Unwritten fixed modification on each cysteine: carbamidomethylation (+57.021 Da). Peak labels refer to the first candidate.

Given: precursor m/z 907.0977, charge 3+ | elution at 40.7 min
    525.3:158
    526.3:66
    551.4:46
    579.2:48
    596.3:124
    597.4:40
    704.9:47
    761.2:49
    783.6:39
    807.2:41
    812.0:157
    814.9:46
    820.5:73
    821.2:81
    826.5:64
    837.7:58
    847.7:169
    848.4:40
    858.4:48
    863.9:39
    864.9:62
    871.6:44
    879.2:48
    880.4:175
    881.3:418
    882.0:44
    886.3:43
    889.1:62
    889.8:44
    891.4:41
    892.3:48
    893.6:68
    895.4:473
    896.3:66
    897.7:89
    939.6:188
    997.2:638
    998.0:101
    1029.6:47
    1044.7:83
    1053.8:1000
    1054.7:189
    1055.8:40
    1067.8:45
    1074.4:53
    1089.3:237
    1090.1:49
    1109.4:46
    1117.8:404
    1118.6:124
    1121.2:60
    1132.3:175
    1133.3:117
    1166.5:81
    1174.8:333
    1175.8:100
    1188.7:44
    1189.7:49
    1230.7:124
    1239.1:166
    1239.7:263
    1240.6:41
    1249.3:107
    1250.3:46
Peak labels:
1053.8,y19^2
997.2,y18^2
881.3,b17-18^2
1117.8,y21^2
1174.8,y22^2
1089.3,y20^2
939.6,y17^2
847.7,y15^2
1239.1,y23^2
525.3,b5-18
812.0,y14^2
596.3,b6-18
1044.7,y19-18^2
526.3,b5-18 13C
597.4,b6-18 13C
Best hit: ELENGALDALATIDHDTSFLEDMAK
Match confidence: confident
Modified residues: none; Calculated mass: 2718.2694 Da; Bonds covered: 9 of 24; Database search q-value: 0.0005

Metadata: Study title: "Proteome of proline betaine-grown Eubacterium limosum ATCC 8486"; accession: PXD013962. Origin (species): Eubacterium limosum. Sample conditions: strain: ATCC 8486; material: cells; medium: defined medium with 50 mM proline betaine; treatment: growth substrate proline betaine. The proteins underwent trypsin digestion. Spectra were acquired on Orbitrap Fusion. MS2 resolution: low (0.5 m/z tolerance).